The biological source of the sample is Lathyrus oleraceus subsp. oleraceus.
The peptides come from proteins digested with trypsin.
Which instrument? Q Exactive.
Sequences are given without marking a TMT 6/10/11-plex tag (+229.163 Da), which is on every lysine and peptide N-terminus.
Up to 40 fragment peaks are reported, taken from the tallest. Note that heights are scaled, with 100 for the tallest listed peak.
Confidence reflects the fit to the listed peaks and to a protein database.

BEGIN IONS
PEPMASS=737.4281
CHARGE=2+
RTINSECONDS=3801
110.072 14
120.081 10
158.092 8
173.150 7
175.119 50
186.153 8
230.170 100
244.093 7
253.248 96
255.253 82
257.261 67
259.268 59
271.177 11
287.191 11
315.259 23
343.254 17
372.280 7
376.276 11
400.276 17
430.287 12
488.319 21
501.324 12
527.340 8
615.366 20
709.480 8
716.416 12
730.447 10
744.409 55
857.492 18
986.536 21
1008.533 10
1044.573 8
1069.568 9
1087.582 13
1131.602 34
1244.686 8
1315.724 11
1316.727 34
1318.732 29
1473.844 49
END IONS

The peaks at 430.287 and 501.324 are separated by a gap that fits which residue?
The distance between the peaks is 71.037, which fits the residue mass of alanine (A), 71.037.

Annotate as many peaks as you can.
- 158.09: y1-17
- 175.12: y1
- 230.17: tag ion
- 271.18: y2-17
- 315.26: a1
- 343.25: b1
- 430.29: b2
- 488.32: y4
- 501.32: b3
- 615.37: b4
- 716.42: a5
- 730.45: y6
- 744.41: b5
- 857.49: b6
- 986.54: b7
- 1044.57: y9
- 1069.57: b8-18
- 1087.58: b8
- 1131.60: y10
- 1473.84: prec

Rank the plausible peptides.
ISANELETVLR, probability 99%

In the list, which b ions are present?
b1, b2, b3, b4, b5, b6, b7 and b8.

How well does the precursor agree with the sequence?
+1.0 ppm, based on a calculated m/z of 737.4274.

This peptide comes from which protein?
EF-hand domain-containing protein (KIW84_010825, A0A9D4YKZ0, Pisum sativum), residues 52 to 62.

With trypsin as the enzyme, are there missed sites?
None present.